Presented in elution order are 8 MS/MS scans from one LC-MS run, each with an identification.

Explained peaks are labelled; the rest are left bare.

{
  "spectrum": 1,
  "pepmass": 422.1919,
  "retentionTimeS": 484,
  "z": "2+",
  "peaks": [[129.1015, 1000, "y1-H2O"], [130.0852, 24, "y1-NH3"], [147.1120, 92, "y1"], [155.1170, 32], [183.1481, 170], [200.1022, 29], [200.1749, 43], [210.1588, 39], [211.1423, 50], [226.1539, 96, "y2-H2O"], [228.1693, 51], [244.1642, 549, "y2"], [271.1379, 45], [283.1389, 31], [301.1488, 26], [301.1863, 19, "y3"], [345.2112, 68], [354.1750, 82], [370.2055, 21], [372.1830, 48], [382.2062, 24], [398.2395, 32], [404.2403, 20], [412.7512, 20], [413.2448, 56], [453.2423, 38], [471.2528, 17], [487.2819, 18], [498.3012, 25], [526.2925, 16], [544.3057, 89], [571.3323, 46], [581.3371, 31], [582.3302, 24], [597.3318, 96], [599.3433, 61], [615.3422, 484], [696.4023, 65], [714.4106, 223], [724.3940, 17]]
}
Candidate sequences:
* GPTGDDGPK (confidence 0.90)
Mods: none | Formula: C34H54N10O15 | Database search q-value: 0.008 | Measured neutral mass: 842.369 Da
Likely also present: KVAGAATPK, 2+, precursor 421.76. Ions: b2 at 228.1693; y3 at 345.2112; b6 at 498.3012; y6 at 544.3057; y7 at 615.3422; b8 at 696.4023; y8 at 714.4106

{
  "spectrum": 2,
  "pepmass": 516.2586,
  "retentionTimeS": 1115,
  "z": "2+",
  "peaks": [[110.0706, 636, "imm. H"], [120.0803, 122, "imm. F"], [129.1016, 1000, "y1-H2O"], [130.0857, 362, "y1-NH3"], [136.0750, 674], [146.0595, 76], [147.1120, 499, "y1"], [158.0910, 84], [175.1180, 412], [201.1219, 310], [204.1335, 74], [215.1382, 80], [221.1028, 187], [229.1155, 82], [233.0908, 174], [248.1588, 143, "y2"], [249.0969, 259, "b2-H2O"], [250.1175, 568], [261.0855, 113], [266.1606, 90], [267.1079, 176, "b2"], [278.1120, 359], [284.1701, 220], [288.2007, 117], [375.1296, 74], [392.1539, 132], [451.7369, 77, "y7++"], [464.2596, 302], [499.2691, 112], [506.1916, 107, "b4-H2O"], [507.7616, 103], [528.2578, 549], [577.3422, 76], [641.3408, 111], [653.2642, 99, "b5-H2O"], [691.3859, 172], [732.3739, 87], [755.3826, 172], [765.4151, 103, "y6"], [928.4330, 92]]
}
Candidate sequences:
* EHQEFLTK (confidence 0.99)
Mods: none | Formula: C46H70N12O15 | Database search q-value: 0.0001 | Measured neutral mass: 1030.503 Da

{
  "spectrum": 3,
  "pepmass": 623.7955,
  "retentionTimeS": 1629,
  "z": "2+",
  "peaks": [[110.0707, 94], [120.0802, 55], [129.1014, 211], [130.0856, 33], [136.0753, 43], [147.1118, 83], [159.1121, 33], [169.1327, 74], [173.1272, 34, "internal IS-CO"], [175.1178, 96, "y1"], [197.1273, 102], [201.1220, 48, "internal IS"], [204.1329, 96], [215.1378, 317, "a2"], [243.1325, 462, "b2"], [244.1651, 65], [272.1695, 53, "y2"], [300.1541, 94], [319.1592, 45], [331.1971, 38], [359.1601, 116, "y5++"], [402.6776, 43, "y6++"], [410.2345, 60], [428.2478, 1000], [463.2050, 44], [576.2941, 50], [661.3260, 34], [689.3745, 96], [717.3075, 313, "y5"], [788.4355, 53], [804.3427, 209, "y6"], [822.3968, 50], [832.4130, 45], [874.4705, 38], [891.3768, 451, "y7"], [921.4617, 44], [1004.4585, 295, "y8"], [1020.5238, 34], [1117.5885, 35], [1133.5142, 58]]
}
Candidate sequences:
* IEISSPC[+71.0371]C[+71.0371]PR (confidence 0.90)
Measured neutral mass: 1245.576 Da

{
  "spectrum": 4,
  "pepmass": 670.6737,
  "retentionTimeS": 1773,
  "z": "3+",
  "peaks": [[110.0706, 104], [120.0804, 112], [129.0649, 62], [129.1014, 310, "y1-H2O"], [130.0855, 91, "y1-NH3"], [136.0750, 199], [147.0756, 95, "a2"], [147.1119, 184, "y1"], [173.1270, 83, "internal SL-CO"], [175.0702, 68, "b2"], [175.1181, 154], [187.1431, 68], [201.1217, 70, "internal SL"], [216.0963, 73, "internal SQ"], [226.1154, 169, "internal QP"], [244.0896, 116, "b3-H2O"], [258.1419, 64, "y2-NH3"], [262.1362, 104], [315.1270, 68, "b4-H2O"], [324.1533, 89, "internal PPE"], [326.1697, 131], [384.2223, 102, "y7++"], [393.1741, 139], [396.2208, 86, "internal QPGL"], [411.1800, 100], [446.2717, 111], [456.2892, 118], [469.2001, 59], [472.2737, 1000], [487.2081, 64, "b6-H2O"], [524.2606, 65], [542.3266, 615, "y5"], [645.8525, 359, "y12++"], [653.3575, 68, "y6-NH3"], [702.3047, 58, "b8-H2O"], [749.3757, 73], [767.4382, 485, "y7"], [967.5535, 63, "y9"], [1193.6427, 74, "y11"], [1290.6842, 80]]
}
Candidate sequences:
* SSSATASQPPESLPQPGLQK (confidence 0.90)
Mods: none | Formula: C85H140N24O32 | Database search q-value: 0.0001 | Measured neutral mass: 2008.999 Da

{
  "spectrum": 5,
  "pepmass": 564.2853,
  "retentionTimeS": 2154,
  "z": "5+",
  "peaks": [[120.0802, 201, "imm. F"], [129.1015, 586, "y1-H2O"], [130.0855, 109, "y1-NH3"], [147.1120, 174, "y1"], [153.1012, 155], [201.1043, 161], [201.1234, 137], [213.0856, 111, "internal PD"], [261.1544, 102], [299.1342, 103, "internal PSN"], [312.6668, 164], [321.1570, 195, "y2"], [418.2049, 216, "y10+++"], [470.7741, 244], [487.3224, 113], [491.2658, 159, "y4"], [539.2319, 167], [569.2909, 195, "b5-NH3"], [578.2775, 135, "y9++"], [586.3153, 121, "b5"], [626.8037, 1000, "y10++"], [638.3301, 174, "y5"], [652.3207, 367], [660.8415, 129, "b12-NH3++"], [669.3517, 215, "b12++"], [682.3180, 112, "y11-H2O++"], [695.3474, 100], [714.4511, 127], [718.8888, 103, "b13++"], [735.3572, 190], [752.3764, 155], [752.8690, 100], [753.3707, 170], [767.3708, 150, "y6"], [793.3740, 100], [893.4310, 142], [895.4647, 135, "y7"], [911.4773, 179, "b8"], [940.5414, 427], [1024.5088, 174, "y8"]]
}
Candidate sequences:
* KLETNPDIKPSNVEPMEKEFGLC[+71.0371]K (confidence 0.90)
Measured neutral mass: 2816.390 Da
Likely also present: MVHGNITPENIILNK, 3+, precursor 564.97. Ions: y2 at 261.1544; y4 at 487.3224; b6 at 652.3207; y6 at 714.4511; b7 at 753.3707; y8 at 940.5414

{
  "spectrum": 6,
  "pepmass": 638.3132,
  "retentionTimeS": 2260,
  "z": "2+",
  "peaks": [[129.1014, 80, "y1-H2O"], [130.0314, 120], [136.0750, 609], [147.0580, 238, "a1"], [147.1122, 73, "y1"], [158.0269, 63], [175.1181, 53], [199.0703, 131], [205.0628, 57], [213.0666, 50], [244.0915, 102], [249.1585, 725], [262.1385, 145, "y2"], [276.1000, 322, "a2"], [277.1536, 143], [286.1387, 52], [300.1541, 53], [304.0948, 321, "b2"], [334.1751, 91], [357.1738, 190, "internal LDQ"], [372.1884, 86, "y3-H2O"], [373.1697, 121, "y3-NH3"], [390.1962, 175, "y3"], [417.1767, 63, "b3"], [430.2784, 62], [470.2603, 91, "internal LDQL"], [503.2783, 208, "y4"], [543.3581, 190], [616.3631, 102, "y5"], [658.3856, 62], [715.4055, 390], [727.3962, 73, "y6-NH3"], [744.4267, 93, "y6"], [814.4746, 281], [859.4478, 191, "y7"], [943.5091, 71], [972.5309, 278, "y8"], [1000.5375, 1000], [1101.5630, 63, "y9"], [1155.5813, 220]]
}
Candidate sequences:
* C[+71.0371]ELDQLLQDK (confidence 0.90)
Measured neutral mass: 1274.612 Da
Likely also present: YIGEVGDIVVGR, 2+, precursor 638.85. Ions: y1 at 175.1181; b2 at 277.1536; b3 at 334.1751; y4 at 430.2784; y5 at 543.3581; y6 at 658.3856; y7 at 715.4055; y8 at 814.4746; y9 at 943.5091; y10 at 1000.5375

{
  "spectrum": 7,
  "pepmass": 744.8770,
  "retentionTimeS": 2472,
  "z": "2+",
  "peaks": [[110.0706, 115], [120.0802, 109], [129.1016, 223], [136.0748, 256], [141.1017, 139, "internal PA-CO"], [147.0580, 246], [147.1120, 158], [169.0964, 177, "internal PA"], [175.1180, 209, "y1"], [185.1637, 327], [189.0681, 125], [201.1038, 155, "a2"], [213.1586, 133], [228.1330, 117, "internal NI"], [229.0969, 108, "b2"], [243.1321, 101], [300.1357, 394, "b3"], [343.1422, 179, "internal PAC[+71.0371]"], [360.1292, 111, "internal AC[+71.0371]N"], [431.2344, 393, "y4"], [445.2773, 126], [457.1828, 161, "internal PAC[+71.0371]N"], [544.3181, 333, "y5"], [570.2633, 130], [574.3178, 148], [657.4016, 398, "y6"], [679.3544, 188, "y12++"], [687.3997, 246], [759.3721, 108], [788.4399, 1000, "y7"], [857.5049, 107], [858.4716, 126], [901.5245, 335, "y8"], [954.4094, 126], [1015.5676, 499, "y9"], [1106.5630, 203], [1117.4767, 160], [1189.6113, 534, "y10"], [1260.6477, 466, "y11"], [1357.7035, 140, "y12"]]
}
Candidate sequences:
* MPAC[+71.0371]NIMLLGAQR (confidence 0.90)
Measured neutral mass: 1487.739 Da

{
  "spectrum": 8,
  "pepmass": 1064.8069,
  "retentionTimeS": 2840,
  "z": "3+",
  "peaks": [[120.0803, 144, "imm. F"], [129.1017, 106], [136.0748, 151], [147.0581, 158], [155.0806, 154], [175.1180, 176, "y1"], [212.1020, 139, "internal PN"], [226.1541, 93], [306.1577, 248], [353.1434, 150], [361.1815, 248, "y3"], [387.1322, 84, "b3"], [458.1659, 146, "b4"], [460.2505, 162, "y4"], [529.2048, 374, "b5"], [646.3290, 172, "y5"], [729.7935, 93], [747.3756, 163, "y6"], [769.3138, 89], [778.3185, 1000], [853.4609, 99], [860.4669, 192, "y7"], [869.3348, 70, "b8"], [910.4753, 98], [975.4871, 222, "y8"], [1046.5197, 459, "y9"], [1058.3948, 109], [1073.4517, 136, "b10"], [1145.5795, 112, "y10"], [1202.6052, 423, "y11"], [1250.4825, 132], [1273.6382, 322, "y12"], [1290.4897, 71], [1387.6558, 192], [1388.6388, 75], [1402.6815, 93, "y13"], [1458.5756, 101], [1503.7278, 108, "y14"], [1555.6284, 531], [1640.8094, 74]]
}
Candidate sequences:
* DPC[+71.0371]AAPNEGFC[+71.0371]SAGVQTEAGVADLTWVGER (confidence 0.90)
Measured neutral mass: 3191.399 Da

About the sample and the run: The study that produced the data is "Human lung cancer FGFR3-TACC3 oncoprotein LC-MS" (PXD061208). Species of origin: Homo sapiens. The study looks for interaction partners that may mediate oncogenesis driven by the FGFR3-TACC3 fusion in lung cancer. FLAG immunoprecipitates from A549 cells expressing FGFR3 or one of two FGFR3-TACC3 fusion variants (FTS, FTL) were analysed by label-free quantitative proteomics. Recorded for this sample: strain: A549; material: cell lysate immunoprecipitate; extract: anti-FLAG immunoprecipitation. The proteins had been digested by trypsin. Mass spectrometer Orbitrap Exploris 480, fragmentation HCD.